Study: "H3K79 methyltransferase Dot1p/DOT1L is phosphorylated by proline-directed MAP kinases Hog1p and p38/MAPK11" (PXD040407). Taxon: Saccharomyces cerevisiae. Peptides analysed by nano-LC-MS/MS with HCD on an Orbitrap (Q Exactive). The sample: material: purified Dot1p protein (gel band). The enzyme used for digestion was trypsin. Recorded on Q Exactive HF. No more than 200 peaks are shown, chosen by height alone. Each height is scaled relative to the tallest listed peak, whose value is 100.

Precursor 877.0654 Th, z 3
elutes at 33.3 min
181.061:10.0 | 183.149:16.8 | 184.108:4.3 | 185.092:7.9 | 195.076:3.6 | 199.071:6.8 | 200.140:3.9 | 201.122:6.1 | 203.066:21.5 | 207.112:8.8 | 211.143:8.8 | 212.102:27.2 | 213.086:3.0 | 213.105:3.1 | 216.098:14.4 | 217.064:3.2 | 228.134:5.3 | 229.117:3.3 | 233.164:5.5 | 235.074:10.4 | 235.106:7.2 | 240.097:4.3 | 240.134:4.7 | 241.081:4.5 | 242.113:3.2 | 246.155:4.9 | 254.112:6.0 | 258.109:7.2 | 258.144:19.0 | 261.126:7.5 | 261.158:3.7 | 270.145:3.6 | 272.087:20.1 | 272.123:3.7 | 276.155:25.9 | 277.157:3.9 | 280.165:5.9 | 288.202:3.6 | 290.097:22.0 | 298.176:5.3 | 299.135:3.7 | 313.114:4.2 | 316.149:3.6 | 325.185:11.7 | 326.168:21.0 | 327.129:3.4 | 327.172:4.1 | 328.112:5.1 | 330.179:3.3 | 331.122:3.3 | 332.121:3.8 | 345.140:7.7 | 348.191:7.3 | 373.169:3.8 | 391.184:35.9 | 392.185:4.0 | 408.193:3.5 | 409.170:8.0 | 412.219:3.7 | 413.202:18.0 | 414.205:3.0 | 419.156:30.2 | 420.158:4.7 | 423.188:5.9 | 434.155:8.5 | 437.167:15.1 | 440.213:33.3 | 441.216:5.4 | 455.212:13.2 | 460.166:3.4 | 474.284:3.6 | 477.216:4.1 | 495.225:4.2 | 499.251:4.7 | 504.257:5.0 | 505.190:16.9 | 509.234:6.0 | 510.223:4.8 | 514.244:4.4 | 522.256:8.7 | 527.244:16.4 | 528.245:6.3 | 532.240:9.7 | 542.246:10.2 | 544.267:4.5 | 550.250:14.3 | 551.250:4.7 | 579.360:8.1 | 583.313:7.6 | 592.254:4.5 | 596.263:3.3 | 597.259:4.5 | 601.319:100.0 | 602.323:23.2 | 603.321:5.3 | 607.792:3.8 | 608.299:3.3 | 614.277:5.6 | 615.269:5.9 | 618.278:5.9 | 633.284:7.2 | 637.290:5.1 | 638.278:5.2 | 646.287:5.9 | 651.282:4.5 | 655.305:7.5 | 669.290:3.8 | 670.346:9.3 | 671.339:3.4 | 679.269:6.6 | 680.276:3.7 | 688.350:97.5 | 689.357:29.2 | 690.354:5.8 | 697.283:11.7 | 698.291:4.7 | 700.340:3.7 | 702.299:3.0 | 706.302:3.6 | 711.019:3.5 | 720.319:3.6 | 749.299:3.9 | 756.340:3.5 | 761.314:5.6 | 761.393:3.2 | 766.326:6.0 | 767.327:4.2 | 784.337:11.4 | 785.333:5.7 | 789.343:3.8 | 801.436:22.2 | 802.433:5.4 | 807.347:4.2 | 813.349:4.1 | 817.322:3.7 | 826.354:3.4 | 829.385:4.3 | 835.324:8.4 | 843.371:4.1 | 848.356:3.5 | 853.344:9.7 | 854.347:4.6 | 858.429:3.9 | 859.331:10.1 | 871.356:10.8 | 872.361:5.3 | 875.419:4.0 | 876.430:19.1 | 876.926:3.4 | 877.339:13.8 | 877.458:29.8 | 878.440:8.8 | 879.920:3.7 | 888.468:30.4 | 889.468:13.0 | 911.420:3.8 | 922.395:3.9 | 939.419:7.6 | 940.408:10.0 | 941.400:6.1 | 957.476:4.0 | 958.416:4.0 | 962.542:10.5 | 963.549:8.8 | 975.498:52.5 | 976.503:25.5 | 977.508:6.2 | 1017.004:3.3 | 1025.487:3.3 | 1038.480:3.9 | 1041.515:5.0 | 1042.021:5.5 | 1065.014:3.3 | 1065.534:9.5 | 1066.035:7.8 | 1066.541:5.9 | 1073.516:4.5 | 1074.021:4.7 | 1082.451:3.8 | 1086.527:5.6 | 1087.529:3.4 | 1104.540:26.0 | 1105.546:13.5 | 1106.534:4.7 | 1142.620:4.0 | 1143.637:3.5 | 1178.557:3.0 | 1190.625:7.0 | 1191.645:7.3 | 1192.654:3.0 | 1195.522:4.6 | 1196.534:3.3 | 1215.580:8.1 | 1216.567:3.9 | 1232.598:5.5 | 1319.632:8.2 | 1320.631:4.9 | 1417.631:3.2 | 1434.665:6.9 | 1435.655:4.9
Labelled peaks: {"183.149": "internal PI-CO", "184.108": "internal PN-CO", "185.092": "internal SP", "200.140": "internal NL-CO", "201.122": "internal SI", "203.066": "b(2)", "207.112": "internal SF-CO", "211.143": "internal PI", "212.102": "internal PN", "213.105": "internal PN M+1", "216.098": "internal SQ", "217.064": "internal M(ox)S-H2O", "228.134": "internal NL", "229.117": "internal LD", "233.164": "internal FI-CO", "235.074": "internal M(ox)S", "235.106": "internal SF", "240.097": "internal QE-H2O", "254.112": "internal SSP-H2O", "258.109": "internal QE", "258.144": "y(2)-H2O", "261.126": "internal IM(ox)", "261.158": "internal FI", "272.087": "b(3)-H2O", "272.123": "internal SSP", "276.155": "y(2)", "277.157": "y(2) M+1", "280.165": "internal ISP-H2O", "290.097": "b(3)", "298.176": "internal ISP", "299.135": "internal SPN", "313.114": "internal DSQ-H2O", "316.149": "internal LDS", "325.185": "internal PNL", "326.168": "internal PID", "327.129": "internal SQE-H2O", "327.172": "internal PID M+1", "330.179": "internal SFI-H2O", "331.122": "internal DSQ", "345.140": "internal SQE", "348.191": "internal SFI", "373.169": "y(3)-H2O", "391.184": "y(3)", "392.185": "y(3) M+1", "408.193": "internal FIM(ox)", "409.170": "a(4)", "412.219": "internal SPNL", "413.202": "internal SPID", "414.205": "internal SPID M+1", "419.156": "b(4)-H2O", "420.158": "b(4)-H2O M+1", "437.167": "b(4)", "440.213": "internal PNLD", "441.216": "internal PNLD M+1", "455.212": "internal PIDE", "460.166": "internal DSQE", "495.225": "internal SFIM(ox)", "522.256": "a(5)", "527.244": "internal PNLDS", "528.245": "internal PNLDS M+1", "532.240": "b(5)-H2O", "544.267": "y(10)-NH3++", "550.250": "b(5)", "551.250": "b(5) M+1", "583.313": "y(5)-H2O", "601.319": "y(5)", "602.323": "y(5) M+1", "603.321": "y(5) M+2", "607.792": "y(11)-H2O++", "608.299": "y(11)-H2O++ M+1", "633.284": "b(6)-CH4SO", "655.305": "internal PNLDSQ", "669.290": "a(6)", "670.346": "y(6)-H2O", "679.269": "b(6)-H2O", "680.276": "b(6)-H2O M+1", "688.350": "y(6)", "689.357": "y(6) M+1", "690.354": "y(6) M+2", "697.283": "b(6)", "698.291": "b(6) M+1", "720.319": "b(7)-CH4SO", "801.436": "y(7)", "802.433": "y(7) M+1", "807.347": "b(8)-CH4SO", "853.344": "b(8)-H2O", "854.347": "b(8)-H2O M+1", "871.356": "b(8)", "872.361": "b(8) M+1", "879.920": "y(16)++", "888.468": "y(8)", "889.468": "y(8) M+1", "975.498": "y(9)", "976.503": "y(9) M+1", "977.508": "y(9) M+2", "1082.451": "b(10)", "1086.527": "y(10)-H2O", "1087.529": "y(10)-H2O M+1", "1104.540": "y(10)", "1105.546": "y(10) M+1", "1195.522": "b(11)", "1196.534": "b(11) M+1", "1215.580": "y(11)-NH3", "1232.598": "y(11)", "1319.632": "y(12)", "1320.631": "y(12) M+1", "1417.631": "y(13)-NH3", "1434.665": "y(13)"}
Top candidate: SDSFIM(ox)SSPNLDSQESSISPIDEK
Conf.: confident, 99%
Chemical formula: C109H173N27O46S
Precursor mass error: -0.2 ppm
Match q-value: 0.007
Protein's organism: Saccharomyces cerevisiae
Measured neutral mass: 2628.174 Da
Residues the ladder does not order: S1-D2, P9-N10, P20-I21, E23-K24